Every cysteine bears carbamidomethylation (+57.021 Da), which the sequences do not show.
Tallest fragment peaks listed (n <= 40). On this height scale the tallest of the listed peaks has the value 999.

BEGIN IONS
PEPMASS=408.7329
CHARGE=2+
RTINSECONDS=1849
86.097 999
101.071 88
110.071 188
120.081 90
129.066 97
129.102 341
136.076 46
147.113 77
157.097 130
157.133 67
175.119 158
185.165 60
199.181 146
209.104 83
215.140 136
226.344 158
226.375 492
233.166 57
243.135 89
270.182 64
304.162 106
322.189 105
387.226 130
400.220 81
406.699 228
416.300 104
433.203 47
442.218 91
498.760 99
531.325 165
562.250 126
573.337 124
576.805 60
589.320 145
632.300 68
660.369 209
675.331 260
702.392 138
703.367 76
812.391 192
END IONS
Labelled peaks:
  147.113 y(1) +K
  416.300 y(3) +IR
  531.325 y(4) +D
  660.369 y(5) +E
  157.097 b(2) +VG
  129.102 a(2)
  400.220 prec-NH3 2+
  86.097 imm. L/I
Best hit: VGEDIRK [uncertain]
Observed mass: 815.451 Da

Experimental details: Species of origin: Homo sapiens. Recorded for this sample: strain: MCF7; material: cells; extract: pan-14-3-3 immunoprecipitation. Proteolysis: trypsin. Run on Orbitrap Exploris 480, fragmented with HCD.